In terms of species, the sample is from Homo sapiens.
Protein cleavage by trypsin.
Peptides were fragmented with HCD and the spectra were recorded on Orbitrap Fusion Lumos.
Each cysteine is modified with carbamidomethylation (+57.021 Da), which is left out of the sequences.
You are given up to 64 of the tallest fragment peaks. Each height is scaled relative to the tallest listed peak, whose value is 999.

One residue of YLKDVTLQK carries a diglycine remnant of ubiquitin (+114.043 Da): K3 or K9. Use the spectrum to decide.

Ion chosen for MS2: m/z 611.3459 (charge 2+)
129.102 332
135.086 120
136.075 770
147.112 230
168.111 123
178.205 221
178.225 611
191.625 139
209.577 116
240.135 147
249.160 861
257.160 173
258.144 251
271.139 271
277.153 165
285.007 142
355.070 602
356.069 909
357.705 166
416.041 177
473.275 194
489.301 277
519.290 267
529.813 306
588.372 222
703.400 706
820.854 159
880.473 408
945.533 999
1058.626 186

K3, not K9, is consistent with y4 at 489.301, b3 at 519.290 and y6 at 703.400. Modified at K3: YLK(+114.04)DVTLQK.

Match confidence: near certain, 99%
Peak identities:
129.10 y1-18
136.08 imm Y
147.11 y1
249.16 a2
257.16 y2-18
258.14 y2-17
277.15 b2
473.28 y7^2+
489.30 y4
519.29 b3
529.81 y8^2+
588.37 y5
703.40 y6
945.53 y7
1058.63 y8